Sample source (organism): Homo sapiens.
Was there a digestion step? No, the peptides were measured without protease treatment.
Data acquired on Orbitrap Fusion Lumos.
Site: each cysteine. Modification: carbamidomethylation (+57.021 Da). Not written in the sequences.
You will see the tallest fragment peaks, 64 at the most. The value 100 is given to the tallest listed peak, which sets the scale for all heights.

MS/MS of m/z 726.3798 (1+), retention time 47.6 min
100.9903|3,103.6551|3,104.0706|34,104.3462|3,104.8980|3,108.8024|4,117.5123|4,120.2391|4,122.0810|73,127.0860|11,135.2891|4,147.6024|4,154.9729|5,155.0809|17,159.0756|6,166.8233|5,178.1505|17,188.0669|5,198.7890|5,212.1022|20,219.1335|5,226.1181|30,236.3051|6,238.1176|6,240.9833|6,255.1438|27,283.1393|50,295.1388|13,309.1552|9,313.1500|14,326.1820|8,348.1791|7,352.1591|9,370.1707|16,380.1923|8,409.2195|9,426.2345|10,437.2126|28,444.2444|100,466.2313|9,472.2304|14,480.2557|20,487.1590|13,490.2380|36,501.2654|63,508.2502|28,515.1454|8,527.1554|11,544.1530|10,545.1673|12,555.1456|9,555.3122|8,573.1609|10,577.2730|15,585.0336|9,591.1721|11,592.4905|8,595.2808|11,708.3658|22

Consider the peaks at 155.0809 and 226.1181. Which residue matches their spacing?
A residue mass of 71.0371, that of alanine (A), matches the observed gap of 71.0372.

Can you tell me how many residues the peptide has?
Residues: 9.

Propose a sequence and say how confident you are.
GPAGPGASL
P(correct): 0.99

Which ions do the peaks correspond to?
127.0860 [a2], 155.0809 [b2], 159.0756 [internal AS], 212.1022 [internal GPG], 219.1335 [y2], 226.1181 [b3], 255.1438 [a4], 283.1393 [b4], 313.1500 [internal PGAS], 380.1923 [b5], 409.2195 [a6], 426.2345 [y5-18], 437.2126 [b6], 444.2444 [y5], 480.2557 [a7], 490.2380 [b7-18], 501.2654 [y6], 508.2502 [b7], 577.2730 [b8-18], 595.2808 [b8], 708.3658 [p-18]